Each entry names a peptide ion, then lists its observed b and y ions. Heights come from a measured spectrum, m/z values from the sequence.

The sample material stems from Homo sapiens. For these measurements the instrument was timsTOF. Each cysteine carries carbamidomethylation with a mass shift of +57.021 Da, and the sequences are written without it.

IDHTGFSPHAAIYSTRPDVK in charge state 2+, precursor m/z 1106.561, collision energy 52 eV
- 366.177 = 64% = b_3
- 458.261 = 100% = y_4
- 524.246 = 29% = b_5
- 1134.533 = 48% = b_11
- 1220.663 = 51% = y_11
- 1454.775 = 34% = y_13

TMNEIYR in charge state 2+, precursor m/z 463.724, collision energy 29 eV
- 233.095 = 15% = b_2
- 338.182 = 74% = y_2
- 347.138 = 24% = b_3
- 451.266 = 27% = y_3
- 580.309 = 11% = y_4
- 694.352 = 100% = y_5
- 825.392 = 16% = y_6

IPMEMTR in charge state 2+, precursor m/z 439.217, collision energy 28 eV
- 276.167 = 74% = y_2
- 342.185 = 76% = b_3
- 407.207 = 38% = y_3
- 536.250 = 81% = y_4
- 667.290 = 100% = y_5
- 764.343 = 76% = y_6

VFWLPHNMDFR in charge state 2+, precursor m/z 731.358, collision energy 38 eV
- 247.144 = 43% = b_2
- 322.187 = 19% = y_2
- 433.223 = 81% = b_3
- 437.214 = 32% = y_3
- 546.307 = 45% = b_4
- 568.255 = 44% = y_4
- 682.298 = 25% = y_5
- 819.357 = 47% = y_6
- 894.462 = 39% = b_7
- 916.409 = 100% = y_7
- 1025.503 = 27% = b_8
- 1029.493 = 34% = y_8
- 1140.530 = 44% = b_9
- 1215.573 = 33% = y_9

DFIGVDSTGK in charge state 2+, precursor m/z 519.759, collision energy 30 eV
- 263.103 = 54% = b_2
- 305.182 = 9% = y_3
- 376.187 = 23% = b_3
- 392.214 = 49% = y_4
- 507.241 = 46% = y_5
- 532.277 = 22% = b_5
- 606.309 = 24% = y_6
- 663.331 = 100% = y_7
- 776.415 = 20% = y_8

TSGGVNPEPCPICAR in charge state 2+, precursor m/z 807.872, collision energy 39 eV
- 303.130 = 81% = b_4
- 402.198 = 39% = b_5
- 406.187 = 42% = y_3
- 516.241 = 31% = b_6
- 613.294 = 31% = b_7
- 616.324 = 6% = y_5
- 742.337 = 29% = b_8
- 776.354 = 29% = y_6
- 873.407 = 39% = y_7
- 1099.502 = 100% = y_9
- 1213.545 = 22% = y_10

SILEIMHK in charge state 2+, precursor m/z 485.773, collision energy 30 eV
- 284.172 = 32% = y_2
- 415.212 = 18% = y_3
- 528.296 = 48% = y_4
- 657.339 = 70% = y_5
- 770.423 = 100% = y_6
- 824.433 = 19% = b_7
- 883.507 = 18% = y_7

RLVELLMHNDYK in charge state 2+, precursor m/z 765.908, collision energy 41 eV
- 425.203 = 100% = y_3
- 539.246 = 47% = y_4
- 611.388 = 52% = b_5
- 676.305 = 21% = y_5
- 724.472 = 57% = b_6
- 807.345 = 43% = y_6
- 855.512 = 100% = b_7
- 992.571 = 55% = b_8
- 1033.514 = 44% = y_8
- 1221.641 = 29% = b_10

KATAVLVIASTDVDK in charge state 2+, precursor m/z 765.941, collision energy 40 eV
- 262.140 = 88% = y_2
- 301.187 = 16% = b_3
- 372.224 = 55% = b_4
- 584.377 = 80% = b_6
- 735.352 = 64% = y_7
- 848.436 = 58% = y_8
- 947.504 = 100% = y_9
- 1060.589 = 14% = y_10
- 1159.657 = 91% = y_11
- 1170.673 = 67% = b_12

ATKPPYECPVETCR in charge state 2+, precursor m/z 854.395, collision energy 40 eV
- 398.240 = 75% = b_4
- 436.197 = 100% = y_3
- 761.361 = 67% = y_6
- 921.392 = 53% = y_7
- 1050.434 = 44% = y_8
- 1310.550 = 32% = y_10
- 1407.603 = 57% = y_11

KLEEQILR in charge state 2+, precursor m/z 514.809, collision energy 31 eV
- 242.186 = 32% = b_2
- 371.229 = 19% = b_3
- 401.287 = 28% = y_3
- 529.346 = 27% = y_4
- 628.330 = 25% = b_5
- 658.388 = 51% = y_5
- 787.431 = 91% = y_6
- 854.498 = 20% = b_7
- 900.515 = 100% = y_7

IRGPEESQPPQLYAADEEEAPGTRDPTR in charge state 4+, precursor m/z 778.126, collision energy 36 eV
- 373.201 = 32% = y_6++
- 373.219 = 40% = y_3
- 449.225 = 44% = b_8++
- 450.238 = 48% = y_8++
- 485.757 = 66% = y_9++
- 497.751 = 27% = b_9++
- 546.278 = 46% = b_10++
- 550.278 = 62% = y_10++
- 553.309 = 17% = b_5
- 610.307 = 89% = b_11++
- 614.799 = 35% = y_11++
- 666.849 = 26% = b_12++
- 679.321 = 41% = y_12++
- 682.352 = 40% = b_6
- 736.834 = 38% = y_13++
- 748.381 = 37% = b_13++
- 769.384 = 46% = b_7
- 772.353 = 60% = y_14++
- 783.899 = 35% = b_14++
- 807.871 = 67% = y_15++
- 889.403 = 10% = y_16++
- 897.442 = 100% = b_8
- 899.469 = 5% = y_8
- 945.945 = 54% = y_17++
- 1009.974 = 7% = y_18++
- 1058.501 = 51% = y_19++
- 1107.027 = 58% = y_20++

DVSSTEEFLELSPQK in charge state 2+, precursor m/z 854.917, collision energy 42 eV
- 302.135 = 44% = b_3
- 372.224 = 62% = y_3
- 459.256 = 100% = y_4
- 572.340 = 46% = y_5
- 619.257 = 41% = b_6
- 701.383 = 69% = y_6
- 748.300 = 67% = b_7
- 814.467 = 61% = y_7
- 895.368 = 28% = b_8
- 961.535 = 39% = y_8
- 1090.578 = 8% = y_9
- 1137.495 = 38% = b_10
- 1219.620 = 49% = y_10
- 1320.668 = 69% = y_11
- 1407.700 = 44% = y_12
- 1494.732 = 22% = y_13

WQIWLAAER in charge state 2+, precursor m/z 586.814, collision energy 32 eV
- 375.199 = 55% = y_3
- 428.229 = 20% = b_3
- 446.236 = 65% = y_4
- 559.320 = 74% = y_5
- 745.399 = 77% = y_6
- 858.483 = 72% = y_7
- 986.542 = 100% = y_8